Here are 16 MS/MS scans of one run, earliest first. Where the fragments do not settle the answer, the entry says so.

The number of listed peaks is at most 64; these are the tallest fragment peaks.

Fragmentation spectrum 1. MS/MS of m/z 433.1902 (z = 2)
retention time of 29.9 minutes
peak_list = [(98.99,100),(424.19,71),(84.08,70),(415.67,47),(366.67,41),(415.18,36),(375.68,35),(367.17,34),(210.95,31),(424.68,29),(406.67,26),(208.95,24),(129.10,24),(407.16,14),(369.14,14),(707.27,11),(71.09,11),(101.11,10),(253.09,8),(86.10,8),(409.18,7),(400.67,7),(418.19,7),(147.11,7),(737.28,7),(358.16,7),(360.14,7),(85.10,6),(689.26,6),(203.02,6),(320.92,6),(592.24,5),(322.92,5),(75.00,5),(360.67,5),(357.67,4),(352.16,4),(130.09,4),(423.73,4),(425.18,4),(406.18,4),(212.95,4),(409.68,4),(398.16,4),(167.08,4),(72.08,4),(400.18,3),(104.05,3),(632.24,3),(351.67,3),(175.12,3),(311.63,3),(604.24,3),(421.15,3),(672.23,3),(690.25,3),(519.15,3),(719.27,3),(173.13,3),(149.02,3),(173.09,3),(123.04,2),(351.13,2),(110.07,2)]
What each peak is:
147.11  y1 +K
375.68  y6^2+
253.09  b2 +DH
519.15  b4 +ID(ca)
632.24  b5 +L
719.27  b6 +S
360.14  b6^2+
129.10  y1-H2O
130.09  y1-NH3
366.67  y6-H2O^2+
367.17  y6-NH3^2+
351.13  b6-H2O^2+
604.24  a5
424.19  precursor-H2O^2+
424.68  precursor-NH3^2+
84.08  immonium K-NH3
86.10  immonium L/I
101.11  immonium K
110.07  immonium H
Peptide candidates:
* DHIDLSK with a calcium ion in place of two protons (+37.947 Da); the site is not settled 0.90
Precursor neutral mass: 864.366 Da

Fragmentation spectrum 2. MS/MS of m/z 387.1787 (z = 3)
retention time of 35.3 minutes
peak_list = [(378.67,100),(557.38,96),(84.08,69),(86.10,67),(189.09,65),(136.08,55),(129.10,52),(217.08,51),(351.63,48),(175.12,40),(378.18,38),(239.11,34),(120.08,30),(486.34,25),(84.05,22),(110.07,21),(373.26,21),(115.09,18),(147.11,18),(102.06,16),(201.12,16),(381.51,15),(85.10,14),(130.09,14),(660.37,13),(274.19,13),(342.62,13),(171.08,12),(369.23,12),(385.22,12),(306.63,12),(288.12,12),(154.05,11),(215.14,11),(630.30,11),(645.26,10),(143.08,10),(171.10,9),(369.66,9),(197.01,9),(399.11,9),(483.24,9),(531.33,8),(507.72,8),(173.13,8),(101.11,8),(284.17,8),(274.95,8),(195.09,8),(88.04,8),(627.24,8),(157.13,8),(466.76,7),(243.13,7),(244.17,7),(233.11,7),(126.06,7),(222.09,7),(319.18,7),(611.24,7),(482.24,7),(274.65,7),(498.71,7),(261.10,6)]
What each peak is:
147.11  y1 +K
284.17  y2 +H
385.22  y3 +T
274.65  y4^2+ +Y
239.11  b2 +TH
611.24  b5 +EQD
129.10  y1-H2O
130.09  y1-NH3
84.05  immonium E-H2O
84.08  immonium K-NH3
88.04  immonium D
101.11  immonium K
102.06  immonium E
110.07  immonium H
136.08  immonium Y
Peptide candidates:
* THEQDYTHK with an M+1 precursor 0.80
* something else 0.20
Precursor neutral mass: 1158.514 Da (M+1 peak)

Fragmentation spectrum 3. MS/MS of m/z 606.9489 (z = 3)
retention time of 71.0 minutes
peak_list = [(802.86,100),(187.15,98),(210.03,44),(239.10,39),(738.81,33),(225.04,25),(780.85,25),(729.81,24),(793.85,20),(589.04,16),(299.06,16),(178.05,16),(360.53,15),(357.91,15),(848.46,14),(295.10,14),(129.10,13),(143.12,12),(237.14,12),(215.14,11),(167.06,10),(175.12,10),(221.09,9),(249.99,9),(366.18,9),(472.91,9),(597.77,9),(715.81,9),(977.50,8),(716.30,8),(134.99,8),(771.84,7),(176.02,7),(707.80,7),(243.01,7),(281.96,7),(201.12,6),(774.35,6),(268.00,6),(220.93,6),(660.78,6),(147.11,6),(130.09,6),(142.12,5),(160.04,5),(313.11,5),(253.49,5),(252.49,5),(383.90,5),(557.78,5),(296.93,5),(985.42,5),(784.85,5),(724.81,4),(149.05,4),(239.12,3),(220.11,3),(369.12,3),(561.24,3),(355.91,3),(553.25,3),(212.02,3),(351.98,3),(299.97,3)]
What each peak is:
147.11  y1 +K
660.78  y11^2+
724.81  y12^2+ +Q
774.35  y13^2+ +V
802.86  y14^2+ +G
215.14  b2 +TI
129.10  y1-H2O
130.09  y1-NH3
715.81  y12-H2O^2+
716.30  y12-NH3^2+
793.85  y14-H2O^2+
187.15  a2
Peptide candidates:
* TIGVQGSTIHYNYAEK with a calcium ion in place of two protons (+37.947 Da) (unlocalised) 0.40
* something else 0.60
Precursor neutral mass: 1817.825 Da

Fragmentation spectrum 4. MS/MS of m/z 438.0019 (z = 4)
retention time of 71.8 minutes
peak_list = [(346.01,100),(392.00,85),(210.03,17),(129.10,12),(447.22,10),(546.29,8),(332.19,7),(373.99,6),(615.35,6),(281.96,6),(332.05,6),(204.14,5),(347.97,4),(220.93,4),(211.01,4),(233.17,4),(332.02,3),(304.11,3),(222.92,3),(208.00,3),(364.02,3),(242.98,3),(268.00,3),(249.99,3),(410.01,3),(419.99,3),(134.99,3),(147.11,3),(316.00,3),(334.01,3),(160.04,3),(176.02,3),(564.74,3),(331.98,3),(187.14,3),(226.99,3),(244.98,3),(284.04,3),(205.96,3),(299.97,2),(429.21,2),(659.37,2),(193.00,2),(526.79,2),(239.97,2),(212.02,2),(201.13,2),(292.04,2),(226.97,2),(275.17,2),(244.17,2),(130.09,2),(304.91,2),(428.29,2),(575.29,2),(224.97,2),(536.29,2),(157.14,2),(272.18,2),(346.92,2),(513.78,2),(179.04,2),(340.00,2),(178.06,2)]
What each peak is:
147.11  y1 +K
204.14  y2 +G
275.17  y3 +A
332.19  y4 +G
447.22  y5 +D
546.29  y6 +V
659.37  y7 +I
428.29  b4
129.10  y1-H2O
130.09  y1-NH3
429.21  y5-H2O
536.29  b10-NH3^2+
Peptide candidates:
* KVSISKENTTIVDGAGK with an M+2 precursor 0.85
* something else 0.15
Backbone bonds with an ion: 8 of 16
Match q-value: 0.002
Precursor neutral mass: 1747.978 Da (M+2 peak)

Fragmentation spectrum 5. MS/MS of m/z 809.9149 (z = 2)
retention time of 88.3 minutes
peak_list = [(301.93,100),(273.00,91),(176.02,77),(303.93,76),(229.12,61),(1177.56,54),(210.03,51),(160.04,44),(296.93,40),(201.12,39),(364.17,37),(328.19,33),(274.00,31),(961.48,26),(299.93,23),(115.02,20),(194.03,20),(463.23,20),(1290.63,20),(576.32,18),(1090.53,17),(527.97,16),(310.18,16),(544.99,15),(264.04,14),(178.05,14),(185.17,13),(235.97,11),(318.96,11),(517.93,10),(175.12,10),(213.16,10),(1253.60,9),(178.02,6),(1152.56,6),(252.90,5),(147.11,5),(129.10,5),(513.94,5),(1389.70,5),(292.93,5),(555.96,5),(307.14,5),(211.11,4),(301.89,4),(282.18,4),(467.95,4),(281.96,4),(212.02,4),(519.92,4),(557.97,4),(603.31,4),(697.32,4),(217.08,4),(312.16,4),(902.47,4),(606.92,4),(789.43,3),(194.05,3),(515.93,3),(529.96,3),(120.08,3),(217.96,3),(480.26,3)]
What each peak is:
147.11  y1 +K
307.14  y2 +C(cam)
364.17  y3 +G
463.23  y4 +V
576.32  y5 +L
789.43  y7 +NV
961.48  y9 +GD
1090.53  y10 +E
1177.56  y11 +S
1290.63  y12 +L
1389.70  y13 +V
229.12  b2 +EV
328.19  b3 +V
129.10  y1-H2O
211.11  b2-H2O
310.18  b3-H2O
201.12  a2
Peptide candidates:
* EVVLSEGDNVLVGC(cam)K with an M+1 precursor 0.99
Backbone bonds with an ion: 11 of 14
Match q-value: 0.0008
Precursor neutral mass: 1617.815 Da (M+1 peak)

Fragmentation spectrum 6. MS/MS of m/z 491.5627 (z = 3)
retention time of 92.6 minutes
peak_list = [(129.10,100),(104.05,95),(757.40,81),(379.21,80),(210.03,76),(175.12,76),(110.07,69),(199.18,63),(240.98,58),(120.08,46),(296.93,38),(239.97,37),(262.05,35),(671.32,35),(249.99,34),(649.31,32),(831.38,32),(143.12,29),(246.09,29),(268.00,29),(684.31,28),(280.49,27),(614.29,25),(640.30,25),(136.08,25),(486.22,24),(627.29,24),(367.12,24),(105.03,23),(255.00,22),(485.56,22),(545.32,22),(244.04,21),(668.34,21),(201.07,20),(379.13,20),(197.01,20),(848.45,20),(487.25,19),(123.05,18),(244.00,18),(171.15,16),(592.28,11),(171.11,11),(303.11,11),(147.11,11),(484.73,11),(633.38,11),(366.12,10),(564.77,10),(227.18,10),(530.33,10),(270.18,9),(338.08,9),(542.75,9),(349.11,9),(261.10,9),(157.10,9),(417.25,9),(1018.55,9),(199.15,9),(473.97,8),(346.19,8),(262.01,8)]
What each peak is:
175.12  y1 +R
417.25  y3 +LE
530.33  y4 +L
564.77  y10^2+
671.32  y12^2+ +NV
246.09  b2 +MN
485.56  precursor-H2O^3+
104.05  immonium M
Peptide candidates:
* MNVTSETAALLER with a calcium ion in place of two protons (+37.947 Da); the site is not settled 0.50
* something else 0.50
Precursor neutral mass: 1471.666 Da

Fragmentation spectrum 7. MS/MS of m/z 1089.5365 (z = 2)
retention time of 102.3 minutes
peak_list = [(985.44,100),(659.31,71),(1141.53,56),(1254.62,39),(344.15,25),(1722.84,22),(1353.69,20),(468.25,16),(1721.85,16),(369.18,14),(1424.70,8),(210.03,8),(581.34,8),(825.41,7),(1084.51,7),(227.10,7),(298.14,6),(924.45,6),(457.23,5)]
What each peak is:
659.31  y6
985.44  y9 +PND
1084.51  y10 +V
1141.53  y11 +G
1254.62  y12 +I
1353.69  y13 +V
1424.70  y14 +A
457.23  y4-H2O
227.10  internal PE
Peptide candidates:
* AVADLPEGAVIGVPNDPSNEGR with an M+1 precursor 0.90
Backbone bonds with an ion: 7 of 21
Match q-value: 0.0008
Precursor neutral mass: 2177.058 Da (M+1 peak)

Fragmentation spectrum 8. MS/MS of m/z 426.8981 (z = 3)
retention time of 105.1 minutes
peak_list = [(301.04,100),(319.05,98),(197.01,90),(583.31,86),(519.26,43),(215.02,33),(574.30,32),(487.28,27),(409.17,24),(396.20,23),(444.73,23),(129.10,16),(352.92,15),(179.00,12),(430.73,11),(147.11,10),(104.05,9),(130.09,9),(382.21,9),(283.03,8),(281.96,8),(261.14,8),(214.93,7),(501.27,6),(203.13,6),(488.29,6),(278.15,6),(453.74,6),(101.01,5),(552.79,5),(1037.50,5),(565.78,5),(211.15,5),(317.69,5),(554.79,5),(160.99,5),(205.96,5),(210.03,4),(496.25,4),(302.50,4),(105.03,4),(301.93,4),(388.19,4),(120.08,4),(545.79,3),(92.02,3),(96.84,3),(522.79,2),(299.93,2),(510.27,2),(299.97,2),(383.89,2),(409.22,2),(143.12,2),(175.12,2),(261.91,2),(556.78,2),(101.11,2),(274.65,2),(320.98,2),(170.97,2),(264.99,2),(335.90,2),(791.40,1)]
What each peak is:
147.11  y1 +K
278.15  y2 +M
488.29  y4 +PI
554.79  y9^2+
583.31  y10^2+ +G
791.40  b7
129.10  y1-H2O
130.09  y1-NH3
496.25  y8-H2O^2+
545.79  y9-H2O^2+
574.30  y10-H2O^2+
143.12  a2
101.11  immonium K
104.05  immonium M
Peptide candidates:
* LGVQLLEPIMK with a calcium ion in place of two protons (+37.947 Da); the site is not settled 0.90
Precursor neutral mass: 1277.672 Da

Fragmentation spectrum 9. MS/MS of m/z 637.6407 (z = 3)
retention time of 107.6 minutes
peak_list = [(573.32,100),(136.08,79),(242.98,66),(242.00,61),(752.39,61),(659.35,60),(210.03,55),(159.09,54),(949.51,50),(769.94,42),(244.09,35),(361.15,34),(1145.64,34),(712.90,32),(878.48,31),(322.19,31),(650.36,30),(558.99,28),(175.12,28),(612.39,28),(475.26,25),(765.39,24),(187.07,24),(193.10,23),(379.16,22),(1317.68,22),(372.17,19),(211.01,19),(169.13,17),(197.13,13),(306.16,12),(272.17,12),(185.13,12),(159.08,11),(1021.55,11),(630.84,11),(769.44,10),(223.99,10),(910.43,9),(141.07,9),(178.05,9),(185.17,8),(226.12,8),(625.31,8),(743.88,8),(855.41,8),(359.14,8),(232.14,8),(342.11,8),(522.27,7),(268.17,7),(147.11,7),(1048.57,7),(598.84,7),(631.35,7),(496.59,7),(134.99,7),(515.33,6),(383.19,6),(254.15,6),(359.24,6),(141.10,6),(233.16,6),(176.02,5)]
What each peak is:
175.12  y1 +R
322.19  y2 +F
226.12  y3^2+ +E
522.27  y4 +A
650.36  y5 +K
765.39  y6 +D
383.19  y6^2+
878.48  y7 +L
949.51  y8 +A
475.26  y8^2+
1048.57  y9 +V
1145.64  y10 +P
573.32  y10^2+
630.84  y11^2+ +D
1317.68  y12 +G
659.35  y12^2+
752.39  y13^2+ +W
187.07  b2 +AD
244.09  b3 +G
743.88  y13-NH3^2+
159.08  a2
169.13  internal PV-CO
185.13  internal AL
197.13  internal PV
268.17  internal PVA
359.14  internal WGD
136.08  immonium Y
159.09  immonium W
Peptide candidates:
* ADGYWGDPVALDKAEFR with an M+1 precursor 0.99
Backbone bonds with an ion: 15 of 16
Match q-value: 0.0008
Precursor neutral mass: 1909.900 Da (M+1 peak)

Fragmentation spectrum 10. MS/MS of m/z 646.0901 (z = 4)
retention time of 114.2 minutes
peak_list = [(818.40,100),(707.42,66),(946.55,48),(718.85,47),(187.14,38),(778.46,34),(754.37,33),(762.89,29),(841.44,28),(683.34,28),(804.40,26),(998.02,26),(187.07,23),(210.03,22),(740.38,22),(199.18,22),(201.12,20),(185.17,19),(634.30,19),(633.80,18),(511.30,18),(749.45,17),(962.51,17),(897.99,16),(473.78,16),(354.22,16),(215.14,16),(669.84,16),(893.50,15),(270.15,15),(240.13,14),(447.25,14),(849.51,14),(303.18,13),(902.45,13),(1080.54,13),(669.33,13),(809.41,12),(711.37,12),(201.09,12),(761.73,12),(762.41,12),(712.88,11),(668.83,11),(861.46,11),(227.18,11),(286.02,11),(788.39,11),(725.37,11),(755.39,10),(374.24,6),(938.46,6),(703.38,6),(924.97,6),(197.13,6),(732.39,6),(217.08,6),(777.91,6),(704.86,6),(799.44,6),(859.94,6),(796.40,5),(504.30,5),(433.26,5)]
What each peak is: nothing assigned
Peptide candidates: unknown
Precursor neutral mass: 2580.331 Da

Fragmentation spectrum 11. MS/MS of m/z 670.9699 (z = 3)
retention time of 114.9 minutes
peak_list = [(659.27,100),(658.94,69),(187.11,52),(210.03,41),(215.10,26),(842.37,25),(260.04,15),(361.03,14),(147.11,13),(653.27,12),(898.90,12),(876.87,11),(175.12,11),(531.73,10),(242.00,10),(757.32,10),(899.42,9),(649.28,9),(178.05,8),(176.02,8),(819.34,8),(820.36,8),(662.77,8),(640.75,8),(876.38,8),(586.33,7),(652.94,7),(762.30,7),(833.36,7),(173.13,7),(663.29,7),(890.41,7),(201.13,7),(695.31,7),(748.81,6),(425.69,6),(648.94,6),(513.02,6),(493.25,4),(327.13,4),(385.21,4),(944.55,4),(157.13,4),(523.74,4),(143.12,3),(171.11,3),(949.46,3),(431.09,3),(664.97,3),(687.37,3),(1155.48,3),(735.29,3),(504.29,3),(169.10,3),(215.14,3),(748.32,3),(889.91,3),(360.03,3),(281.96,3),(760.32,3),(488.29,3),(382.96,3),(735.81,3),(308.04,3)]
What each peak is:
147.11  y1 +K
586.33  y5
687.37  y6 +T
949.46  y8 +FD
757.32  y14^2+
842.37  y16^2+ +GL
898.90  y17^2+ +I
215.10  b2 +DV
385.21  b4 +IG
523.74  y9-H2O^2+
748.32  y14-H2O^2+
748.81  y14-NH3^2+
833.36  y16-H2O^2+
889.91  y17-H2O^2+
890.41  y17-NH3^2+
187.11  a2
664.97  precursor-H2O^3+
327.13  internal PDN
Peptide candidates:
* DVIGLGAGEPDFDTPDNIK and a calcium ion in place of two protons (+37.947 Da), position not fixed by the fragments 0.40
* something else 0.60
Precursor neutral mass: 2009.888 Da

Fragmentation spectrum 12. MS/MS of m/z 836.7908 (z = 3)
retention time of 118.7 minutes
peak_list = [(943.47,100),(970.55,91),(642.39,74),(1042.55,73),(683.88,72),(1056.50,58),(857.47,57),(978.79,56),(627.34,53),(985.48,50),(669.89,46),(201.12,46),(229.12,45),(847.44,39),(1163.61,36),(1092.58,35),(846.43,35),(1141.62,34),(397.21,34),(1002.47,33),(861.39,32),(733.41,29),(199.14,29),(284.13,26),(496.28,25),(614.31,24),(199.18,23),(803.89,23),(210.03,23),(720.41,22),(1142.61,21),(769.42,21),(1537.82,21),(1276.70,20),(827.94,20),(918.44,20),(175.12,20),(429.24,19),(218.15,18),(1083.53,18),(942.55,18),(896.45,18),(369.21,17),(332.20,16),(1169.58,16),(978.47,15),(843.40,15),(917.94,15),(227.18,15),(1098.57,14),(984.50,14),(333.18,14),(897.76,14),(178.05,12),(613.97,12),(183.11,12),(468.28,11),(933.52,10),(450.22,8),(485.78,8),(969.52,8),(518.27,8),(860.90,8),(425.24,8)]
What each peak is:
218.15  y2 +AK
333.18  y3 +D
642.39  y6 +PVL
943.47  y9 +GED
1042.55  y10 +V
1141.62  y11 +V
1537.82  y15
769.42  y15^2+
1098.57  y21^2+
199.14  b2 +VV
720.41  b7
857.47  b8 +H
429.24  b8^2+
970.55  b9 +I
485.78  b9^2+
627.34  b12^2+ +PEG
683.88  b13^2+ +L
733.41  b14^2+ +V
201.12  y2-NH3
942.55  a9
229.12  internal ID
284.13  internal PEG
397.21  internal IPEG
425.24  internal DPVL
496.28  internal PEGLV
Peptide candidates:
* VVIDHGVHIPEGLVVGEDPVLDAK with an M+1 precursor 0.99
Backbone bonds with an ion: 12 of 23
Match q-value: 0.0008
Precursor neutral mass: 2507.351 Da (M+1 peak)

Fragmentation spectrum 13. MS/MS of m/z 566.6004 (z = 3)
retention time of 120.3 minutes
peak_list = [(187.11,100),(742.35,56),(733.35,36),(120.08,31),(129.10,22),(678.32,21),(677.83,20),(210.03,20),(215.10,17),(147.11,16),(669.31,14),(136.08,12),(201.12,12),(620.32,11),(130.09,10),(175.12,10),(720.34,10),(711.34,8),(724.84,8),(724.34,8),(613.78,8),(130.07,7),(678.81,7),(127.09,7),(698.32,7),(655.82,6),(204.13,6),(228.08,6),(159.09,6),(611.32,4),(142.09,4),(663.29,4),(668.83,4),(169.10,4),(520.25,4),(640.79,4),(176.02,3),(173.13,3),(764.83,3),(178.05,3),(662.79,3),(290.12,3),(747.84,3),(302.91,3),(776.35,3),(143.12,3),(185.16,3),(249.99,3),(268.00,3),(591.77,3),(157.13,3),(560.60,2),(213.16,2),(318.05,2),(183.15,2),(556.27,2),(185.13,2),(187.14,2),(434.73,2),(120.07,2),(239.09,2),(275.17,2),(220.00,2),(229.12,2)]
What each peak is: nothing assigned
Peptide candidates: no reliable match
Precursor neutral mass: 1696.779 Da

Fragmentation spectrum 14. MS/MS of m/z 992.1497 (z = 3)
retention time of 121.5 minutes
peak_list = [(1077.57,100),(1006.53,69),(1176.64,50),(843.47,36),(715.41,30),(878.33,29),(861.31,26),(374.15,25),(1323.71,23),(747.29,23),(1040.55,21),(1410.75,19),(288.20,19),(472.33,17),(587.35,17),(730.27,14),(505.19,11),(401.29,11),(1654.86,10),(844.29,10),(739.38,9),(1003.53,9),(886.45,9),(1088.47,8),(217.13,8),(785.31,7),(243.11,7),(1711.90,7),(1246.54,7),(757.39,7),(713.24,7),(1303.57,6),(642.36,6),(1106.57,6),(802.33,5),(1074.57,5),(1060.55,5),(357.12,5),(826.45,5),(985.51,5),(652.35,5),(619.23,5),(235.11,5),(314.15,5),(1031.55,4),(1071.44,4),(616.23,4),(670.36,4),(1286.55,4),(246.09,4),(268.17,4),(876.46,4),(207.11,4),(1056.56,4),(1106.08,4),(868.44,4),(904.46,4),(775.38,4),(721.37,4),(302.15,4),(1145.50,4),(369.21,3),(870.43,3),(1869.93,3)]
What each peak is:
288.20  y2 +IR
401.29  y3 +I
472.33  y4 +A
587.35  y5 +D
715.41  y6 +Q
843.47  y7 +Q
1006.53  y8 +Y
1077.57  y9 +A
1176.64  y10 +V
1323.71  y11 +F
1410.75  y12 +S
246.09  b2 +MN
374.15  b3 +Q
505.19  b4 +M
747.29  b6 +NQ
878.33  b7 +M
1088.47  b9 +PL
1145.50  b10 +G
1246.54  b11 +T
1303.57  b12 +G
826.45  y7-NH3
1060.55  y9-NH3
357.12  b3-NH3
730.27  b6-NH3
861.31  b7-NH3
1071.44  b9-NH3
1286.55  b12-NH3
207.11  internal FS-CO
235.11  internal FS
243.11  internal NQ
268.17  internal PLG
369.21  internal PLGT
Peptide candidates:
* MNQMNQMPLGTGP(ox)FSFVAYQQDAIIR with an M+1 precursor 0.90
Backbone bonds with an ion: 20 of 25
Precursor neutral mass: 2973.427 Da (M+1 peak)

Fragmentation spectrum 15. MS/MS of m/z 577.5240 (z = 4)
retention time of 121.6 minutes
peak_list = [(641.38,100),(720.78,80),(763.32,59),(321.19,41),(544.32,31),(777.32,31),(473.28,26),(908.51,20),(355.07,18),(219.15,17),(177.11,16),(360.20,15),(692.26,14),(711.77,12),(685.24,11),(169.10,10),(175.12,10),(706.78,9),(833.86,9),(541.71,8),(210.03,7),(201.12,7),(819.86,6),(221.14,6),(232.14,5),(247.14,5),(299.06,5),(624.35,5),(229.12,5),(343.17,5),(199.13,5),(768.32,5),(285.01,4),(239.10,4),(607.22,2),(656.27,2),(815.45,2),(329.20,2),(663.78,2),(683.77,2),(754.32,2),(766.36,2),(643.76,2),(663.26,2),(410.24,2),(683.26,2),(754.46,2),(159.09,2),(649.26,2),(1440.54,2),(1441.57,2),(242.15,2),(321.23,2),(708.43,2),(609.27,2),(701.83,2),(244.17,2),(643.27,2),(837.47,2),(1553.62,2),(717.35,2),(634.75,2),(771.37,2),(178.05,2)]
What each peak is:
175.12  y1 +R
232.14  y2 +G
360.20  y3 +Q
473.28  y4 +L
544.32  y5 +A
641.38  y6 +P
321.19  y6^2+
754.46  y7 +I
229.12  b2 +VE
1440.54  b12
1553.62  b13 +I
343.17  y3-NH3
624.35  y6-NH3
201.12  a2
410.24  internal PALQ
159.09  immonium W
Peptide candidates:
* VEC(cam)EIVAQDWDGIIPALQGR with a calcium ion in place of two protons (+37.947 Da) (unlocalised) 0.40
* something else 0.60
Precursor neutral mass: 2306.067 Da

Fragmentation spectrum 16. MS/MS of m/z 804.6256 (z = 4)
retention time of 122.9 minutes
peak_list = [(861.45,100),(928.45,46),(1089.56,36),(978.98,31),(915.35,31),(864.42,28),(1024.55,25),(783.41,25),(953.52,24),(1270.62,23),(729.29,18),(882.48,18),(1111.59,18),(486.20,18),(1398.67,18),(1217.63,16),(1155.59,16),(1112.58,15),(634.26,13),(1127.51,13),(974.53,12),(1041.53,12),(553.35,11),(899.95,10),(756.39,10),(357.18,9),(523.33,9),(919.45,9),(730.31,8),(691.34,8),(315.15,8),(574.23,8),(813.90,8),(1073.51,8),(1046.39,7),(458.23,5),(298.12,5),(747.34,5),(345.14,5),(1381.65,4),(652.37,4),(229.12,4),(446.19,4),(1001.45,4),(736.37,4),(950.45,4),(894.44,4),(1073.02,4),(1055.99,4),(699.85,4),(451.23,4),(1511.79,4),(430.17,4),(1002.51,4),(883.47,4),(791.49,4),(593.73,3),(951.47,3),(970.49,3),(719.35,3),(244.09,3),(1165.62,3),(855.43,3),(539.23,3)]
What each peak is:
523.33  y4
652.37  y5 +E
783.41  y6 +M
882.48  y7 +V
953.52  y8 +A
1024.55  y9 +A
1155.59  y10 +M
1270.62  y11 +D
1398.67  y12 +Q
699.85  y12^2+
1511.79  y13 +L
756.39  y13^2+
813.90  y14^2+ +D
864.42  y15^2+ +T
899.95  y16^2+ +A
928.45  y17^2+ +G
978.98  y18^2+ +T
1073.02  y20^2+ +GM
1001.45  y28^3+
1127.51  b11
1381.65  y12-NH3
691.34  y12-NH3^2+
855.43  y15-H2O^2+
919.45  y17-H2O^2+
229.12  internal DL
244.09  internal QD
345.14  internal GATD
357.18  internal DLQ
430.17  internal WDAG
486.20  internal PSWD
1073.51  y20^2+ isotope
Peptide candidates:
* LVPSWDAGDEGMTGATDLQDMAAVMEFTKK with an M+1 precursor 0.99
Backbone bonds with an ion: 18 of 29
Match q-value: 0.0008
Precursor neutral mass: 3214.473 Da (M+1 peak)

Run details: Protein cleavage by trypsin. The data come from Q Exactive.